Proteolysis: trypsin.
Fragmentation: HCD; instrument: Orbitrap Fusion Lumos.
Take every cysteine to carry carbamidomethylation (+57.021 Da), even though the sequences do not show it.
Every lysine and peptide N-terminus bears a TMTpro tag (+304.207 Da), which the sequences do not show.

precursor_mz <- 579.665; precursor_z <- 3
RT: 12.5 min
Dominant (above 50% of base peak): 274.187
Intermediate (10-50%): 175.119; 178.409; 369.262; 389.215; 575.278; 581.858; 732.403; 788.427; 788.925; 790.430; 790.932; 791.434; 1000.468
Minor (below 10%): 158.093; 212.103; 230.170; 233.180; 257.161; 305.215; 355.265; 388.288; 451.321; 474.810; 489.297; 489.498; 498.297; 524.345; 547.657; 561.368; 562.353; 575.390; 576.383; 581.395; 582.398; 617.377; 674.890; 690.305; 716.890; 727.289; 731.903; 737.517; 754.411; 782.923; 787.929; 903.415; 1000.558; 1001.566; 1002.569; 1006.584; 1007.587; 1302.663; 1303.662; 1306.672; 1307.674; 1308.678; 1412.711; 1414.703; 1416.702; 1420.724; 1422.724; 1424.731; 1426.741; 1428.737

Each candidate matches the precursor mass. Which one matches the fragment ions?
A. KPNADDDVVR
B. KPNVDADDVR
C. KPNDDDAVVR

B, namely KPNVDADDVR.

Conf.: secure, 99%
Annotation:
274.187: y2+
732.403: b8++
1000.468: y9+
575.278: y5+
369.262: b1++
175.119: y1+
581.858: b5++
389.215: y3+
674.890: b7++
474.810: b3++
305.215: tag ion
257.161: y2-NH3+
737.517: b1+
690.305: y6+
158.093: y1-NH3+
524.345: b4++
617.377: b6++
212.103: int PN
903.415: y8+